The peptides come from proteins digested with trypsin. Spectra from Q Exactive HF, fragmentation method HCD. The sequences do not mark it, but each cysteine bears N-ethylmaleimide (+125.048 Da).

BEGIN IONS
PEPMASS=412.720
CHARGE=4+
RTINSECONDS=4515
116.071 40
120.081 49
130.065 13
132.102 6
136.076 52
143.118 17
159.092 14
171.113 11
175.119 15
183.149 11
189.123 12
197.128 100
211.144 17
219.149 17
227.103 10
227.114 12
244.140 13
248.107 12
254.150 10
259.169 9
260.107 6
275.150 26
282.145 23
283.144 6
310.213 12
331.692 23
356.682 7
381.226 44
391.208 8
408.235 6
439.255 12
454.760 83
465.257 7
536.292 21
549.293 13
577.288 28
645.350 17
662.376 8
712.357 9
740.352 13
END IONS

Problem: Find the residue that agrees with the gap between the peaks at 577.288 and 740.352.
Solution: With a residue mass of 163.063, tyrosine (Y) matches the gap of 163.064.

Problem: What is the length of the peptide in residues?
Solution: The peptide has 12 residues.

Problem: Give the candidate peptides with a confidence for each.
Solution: SRFWYFVSMLRR (near certain)

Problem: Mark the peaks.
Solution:
| m/z | ion |
|---|---|
| 175.119 | y1+ |
| 662.376 | y5+ |
| 331.692 | y5++ |
| 381.226 | y6++ |
| 454.760 | y7++ |
| 536.292 | y8++ |
| 244.140 | b2+ |
| 391.208 | b3+ |
| 577.288 | b4+ |
| 740.352 | b5+ |
| 645.350 | y5-NH3+ |
| 227.114 | b2-NH3+ |
| 549.293 | a4+ |
| 712.357 | a5+ |
| 120.081 | imm. F |
| 136.076 | imm. Y |
| 159.092 | imm. W |